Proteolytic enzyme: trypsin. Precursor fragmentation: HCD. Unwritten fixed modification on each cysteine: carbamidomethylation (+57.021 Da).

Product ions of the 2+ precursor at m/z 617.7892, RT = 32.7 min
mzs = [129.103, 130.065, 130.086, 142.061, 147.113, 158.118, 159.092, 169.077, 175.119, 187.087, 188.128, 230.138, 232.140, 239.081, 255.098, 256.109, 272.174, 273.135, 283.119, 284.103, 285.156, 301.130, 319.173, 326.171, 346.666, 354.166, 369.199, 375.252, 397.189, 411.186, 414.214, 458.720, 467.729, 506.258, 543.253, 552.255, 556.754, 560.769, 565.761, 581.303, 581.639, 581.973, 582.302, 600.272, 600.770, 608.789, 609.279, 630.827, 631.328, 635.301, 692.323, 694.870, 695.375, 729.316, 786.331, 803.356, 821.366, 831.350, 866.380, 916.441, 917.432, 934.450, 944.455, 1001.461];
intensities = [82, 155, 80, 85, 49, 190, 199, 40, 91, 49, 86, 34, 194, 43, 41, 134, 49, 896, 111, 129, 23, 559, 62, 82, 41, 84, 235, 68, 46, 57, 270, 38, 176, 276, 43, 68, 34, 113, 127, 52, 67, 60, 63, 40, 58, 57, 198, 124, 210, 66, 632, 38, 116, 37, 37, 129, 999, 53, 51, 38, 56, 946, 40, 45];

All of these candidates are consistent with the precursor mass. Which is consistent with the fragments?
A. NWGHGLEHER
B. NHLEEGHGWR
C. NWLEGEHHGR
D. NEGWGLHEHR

Selected: C, NWLEGEHHGR. b and y ions matched in the spectrum: 5 for A, 2 for B, 17 for C and 4 for D.

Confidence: very strong, 99%
Peak labels:
159.092: imm. W
175.119: y1
232.140: y2
273.135: a2
283.119: b2-H2O
284.103: b2-NH3
301.130: b2
346.666: y6^2+
369.199: y3
397.189: b3-NH3
411.186: y7^2+
414.214: b3
458.720: y8-H2O^2+
467.729: y8^2+
506.258: y4
543.253: b4
552.255: y9-NH3^2+
560.769: y9^2+
608.789: precursor-H2O^2+
609.279: precursor-NH3^2+
635.301: y5
692.323: y6
729.316: b6
803.356: y7-H2O
821.366: y7
866.380: b7
916.441: y8-H2O
934.450: y8